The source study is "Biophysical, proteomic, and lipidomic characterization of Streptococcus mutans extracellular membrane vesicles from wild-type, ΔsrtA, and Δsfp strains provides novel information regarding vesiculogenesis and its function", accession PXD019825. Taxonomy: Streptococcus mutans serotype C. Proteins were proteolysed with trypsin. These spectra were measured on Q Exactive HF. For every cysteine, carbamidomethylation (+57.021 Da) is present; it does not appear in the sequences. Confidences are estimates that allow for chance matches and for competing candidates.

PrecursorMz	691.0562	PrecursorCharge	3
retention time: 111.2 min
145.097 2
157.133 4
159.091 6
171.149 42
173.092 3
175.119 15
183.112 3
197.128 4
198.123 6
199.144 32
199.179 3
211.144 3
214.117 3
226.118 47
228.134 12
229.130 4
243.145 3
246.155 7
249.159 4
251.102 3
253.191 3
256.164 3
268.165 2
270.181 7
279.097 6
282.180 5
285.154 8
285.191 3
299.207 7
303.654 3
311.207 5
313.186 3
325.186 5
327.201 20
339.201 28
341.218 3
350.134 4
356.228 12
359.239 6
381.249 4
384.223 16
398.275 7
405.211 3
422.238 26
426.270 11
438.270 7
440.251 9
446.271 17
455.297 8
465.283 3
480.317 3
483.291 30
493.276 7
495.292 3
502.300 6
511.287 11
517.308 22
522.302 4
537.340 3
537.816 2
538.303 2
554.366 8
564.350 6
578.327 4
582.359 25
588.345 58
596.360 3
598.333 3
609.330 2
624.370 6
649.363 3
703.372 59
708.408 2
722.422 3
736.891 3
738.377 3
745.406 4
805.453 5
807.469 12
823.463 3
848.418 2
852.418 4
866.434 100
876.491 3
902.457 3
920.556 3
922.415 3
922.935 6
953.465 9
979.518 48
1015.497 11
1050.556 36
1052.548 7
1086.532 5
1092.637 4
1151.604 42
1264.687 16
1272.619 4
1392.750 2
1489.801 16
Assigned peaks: 175.119: y1 +R, 246.155: y2 +A, 359.239: y3 +I, 446.271: y4 +S, 517.308: y5 +A, 588.345: y6 +A, 703.372: y7 +D, 866.434: y8 +Y, 979.518: y9 +I, 1050.556: y10 +A, 1151.604: y11 +T, 1264.687: y12 +I, 1392.750: y13 +Q, 1489.801: y14 +P, 745.406: y14 2+, 199.144: b2 +VV, 270.181: b3 +A, 327.201: b4 +G, 426.270: b5 +V, 483.291: b6 +G, 582.359: b7 +V, 807.469: b9 +PQ, 920.556: b10 +I, 1092.637: b12 +TA, 229.130: y2-NH3, 848.418: y8-H2O, 736.891: y14-NH3 2+, 465.283: b6-H2O, 564.350: b7-H2O, 171.149: a2, 299.207: a4, 398.275: a5, 455.297: a6, 554.366: a7, 145.097: TA-CO internal, 173.092: TA internal, 197.128: VP internal, 198.123: PQ-CO internal, 214.117: GVG internal, 226.118: PQ internal, 251.102: YD-CO internal, 256.164: VGV internal, 279.097: YD internal, 285.154: AGVG internal, 313.186: GVGV internal, 325.186: VPQ internal, 339.201: PQI internal, 350.134: YDA internal, 438.270: VPQI internal, 440.251: PQIT internal, 511.287: PQITA internal, 624.370: PQITAI internal
Likeliest peptide: VVAGVGVPQITAIYDAASIAR [0.99]
Modifications: none
Calculated mass: 2070.1473 Da
Backbone bonds with an ion: 19 of 20
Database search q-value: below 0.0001
Protein match: Inosine-5'-monophosphate dehydrogenase (guaB, A0AAX1K1D5)
Species: Streptococcus mutans
Stretches of unproven order: none
Likely also present: VQLVGDDFFVTNTDYLAR [z=3] - 228.134: b2, 341.218: b3, 522.302: y4, 738.377: y6, 852.418: y7, 953.465: y8